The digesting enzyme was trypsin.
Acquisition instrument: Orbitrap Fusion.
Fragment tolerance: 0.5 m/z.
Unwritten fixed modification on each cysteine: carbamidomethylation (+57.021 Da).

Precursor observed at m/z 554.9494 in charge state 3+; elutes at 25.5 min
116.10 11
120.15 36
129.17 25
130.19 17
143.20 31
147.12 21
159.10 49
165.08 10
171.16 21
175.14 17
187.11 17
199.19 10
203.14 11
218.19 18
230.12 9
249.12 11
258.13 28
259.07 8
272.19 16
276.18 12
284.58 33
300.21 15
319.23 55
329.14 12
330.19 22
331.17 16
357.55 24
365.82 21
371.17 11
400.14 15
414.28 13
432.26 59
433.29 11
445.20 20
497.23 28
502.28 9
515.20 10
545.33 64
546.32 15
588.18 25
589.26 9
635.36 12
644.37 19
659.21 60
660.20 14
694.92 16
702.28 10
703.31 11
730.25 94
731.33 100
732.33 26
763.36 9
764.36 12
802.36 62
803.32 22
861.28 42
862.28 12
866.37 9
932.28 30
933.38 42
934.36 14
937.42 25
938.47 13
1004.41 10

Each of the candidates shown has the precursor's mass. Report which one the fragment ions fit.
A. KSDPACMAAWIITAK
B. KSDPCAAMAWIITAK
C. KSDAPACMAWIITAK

Answer: B, KSDPCAAMAWIITAK. Matched ions (b and y): 14 for A, 17 for B and 13 for C.

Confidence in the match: 0.99
Labelled peaks: 147.12 is y(1)+, 218.19 is y(2)+, 319.23 is y(3)+, 432.26 is y(4)+, 545.33 is y(5)+, 731.33 is y(6)+, 802.36 is y(7)+, 933.38 is y(8)+, 1004.41 is y(9)+, 588.18 is b(5)+, 659.21 is b(6)+, 330.19 is b(6)++, 730.25 is b(7)+, 365.82 is b(7)++, 861.28 is b(8)+, 932.28 is b(9)+, 400.14 is a(4)+, 159.10 is immonium W, 433.29 is y(4)+ M+1, 546.32 is y(5)+ M+1, 589.26 is b(5)+ M+1, 660.20 is b(6)+ M+1, 732.33 is y(6)+ M+1, 803.32 is y(7)+ M+1, 862.28 is b(8)+ M+1, 934.36 is y(8)+ M+1